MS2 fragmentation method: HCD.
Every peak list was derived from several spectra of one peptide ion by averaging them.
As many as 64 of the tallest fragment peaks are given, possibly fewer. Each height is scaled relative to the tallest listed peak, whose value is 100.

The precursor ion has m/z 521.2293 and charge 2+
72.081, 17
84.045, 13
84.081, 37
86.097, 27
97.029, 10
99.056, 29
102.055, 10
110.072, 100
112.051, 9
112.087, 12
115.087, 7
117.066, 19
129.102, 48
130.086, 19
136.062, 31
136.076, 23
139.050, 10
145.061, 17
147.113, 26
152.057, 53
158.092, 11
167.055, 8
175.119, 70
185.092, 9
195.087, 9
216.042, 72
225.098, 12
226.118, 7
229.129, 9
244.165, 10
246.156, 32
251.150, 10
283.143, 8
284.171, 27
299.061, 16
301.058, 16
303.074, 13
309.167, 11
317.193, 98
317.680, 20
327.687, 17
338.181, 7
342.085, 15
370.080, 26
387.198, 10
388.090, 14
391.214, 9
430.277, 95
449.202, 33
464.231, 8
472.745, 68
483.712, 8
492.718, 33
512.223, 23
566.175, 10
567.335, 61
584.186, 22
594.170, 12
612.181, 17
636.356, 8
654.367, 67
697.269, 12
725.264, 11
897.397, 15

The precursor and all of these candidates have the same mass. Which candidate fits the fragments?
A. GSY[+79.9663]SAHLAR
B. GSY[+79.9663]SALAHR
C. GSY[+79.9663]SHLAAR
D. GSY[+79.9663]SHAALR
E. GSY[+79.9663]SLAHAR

Result: C, GSY[+79.9663]SHLAAR. Matches (b and y ions) = 11 for A, 10 for B, 15 for C, 12 for D and 11 for E.

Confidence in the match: near certain
Ion assignments: 86.097 immonium L/I | 110.072 immonium H | 112.087 immonium R-NH3 | 117.066 a2 | 136.076 immonium Y | 145.061 b2 | 158.092 y1-NH3 | 175.119 y1 | 216.042 immonium Y(ph) | 225.098 internal-SH | 229.129 y2-NH3 | 246.156 y2 | 251.150 internal-HL | 284.171 y5++ | 317.193 y3 | 327.687 y6++ | 338.181 internal-SHL | 370.080 b3-H2O | 388.090 b3 | 430.277 y4 | 449.202 y7++ | 483.712 y8-H2O++ | 492.718 y8++ | 512.223 precursor-H2O++ | 567.335 y5 | 584.186 a5 | 594.170 b5-H2O | 612.181 b5 | 636.356 y6-H2O | 654.367 y6 | 697.269 a6 | 725.264 b6 | 897.397 y7